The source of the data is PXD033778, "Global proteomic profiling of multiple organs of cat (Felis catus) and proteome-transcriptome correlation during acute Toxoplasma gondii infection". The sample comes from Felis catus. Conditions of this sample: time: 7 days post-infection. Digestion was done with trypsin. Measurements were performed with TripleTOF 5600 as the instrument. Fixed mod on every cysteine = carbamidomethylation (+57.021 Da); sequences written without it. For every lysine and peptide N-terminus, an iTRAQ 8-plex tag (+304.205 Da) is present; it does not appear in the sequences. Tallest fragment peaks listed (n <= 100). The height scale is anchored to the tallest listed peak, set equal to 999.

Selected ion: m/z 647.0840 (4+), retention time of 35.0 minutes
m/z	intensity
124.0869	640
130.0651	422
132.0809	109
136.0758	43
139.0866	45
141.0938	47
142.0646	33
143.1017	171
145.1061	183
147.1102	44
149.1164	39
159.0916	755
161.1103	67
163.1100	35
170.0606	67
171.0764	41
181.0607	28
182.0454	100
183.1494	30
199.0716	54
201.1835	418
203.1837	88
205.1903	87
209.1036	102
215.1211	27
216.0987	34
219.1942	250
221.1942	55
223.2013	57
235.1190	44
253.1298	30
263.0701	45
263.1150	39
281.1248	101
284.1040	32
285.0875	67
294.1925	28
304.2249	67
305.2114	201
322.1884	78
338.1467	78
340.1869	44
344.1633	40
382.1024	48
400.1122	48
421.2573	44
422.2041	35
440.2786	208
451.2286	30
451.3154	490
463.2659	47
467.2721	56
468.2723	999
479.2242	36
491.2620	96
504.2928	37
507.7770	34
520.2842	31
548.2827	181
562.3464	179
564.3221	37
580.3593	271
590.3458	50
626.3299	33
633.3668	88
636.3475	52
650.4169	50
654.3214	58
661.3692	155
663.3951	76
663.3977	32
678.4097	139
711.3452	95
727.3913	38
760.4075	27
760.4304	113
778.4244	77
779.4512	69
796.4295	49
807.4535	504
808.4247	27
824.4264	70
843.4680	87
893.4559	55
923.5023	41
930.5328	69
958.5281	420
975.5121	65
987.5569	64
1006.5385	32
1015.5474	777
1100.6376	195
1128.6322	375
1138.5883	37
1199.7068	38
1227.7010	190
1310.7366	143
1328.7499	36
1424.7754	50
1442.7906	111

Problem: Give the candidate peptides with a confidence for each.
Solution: YPIEHGIITNWDDM[+15.9949]EK (confident)

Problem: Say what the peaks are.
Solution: y(1) (451.32), y(2) (580.36), y(3) (727.39), y(5)++ (479.22), b(1) (468.27), b(3) (678.41), b(4) (807.45), b(8) (1227.70), b(9) (1328.75), b(10) (1442.79), y(2)-H2O (562.35), y(3)-CH4SO (663.40), y(4)-CH4SO (778.42), b(9)-H2O (1310.74), b(10)-H2O (1424.78), a(1) (440.28), a(3) (650.42), a(8) (1199.71), internal PIE (340.19), internal HGII (421.26), immonium Y (136.08), immonium W (159.09), intact tag (305.21)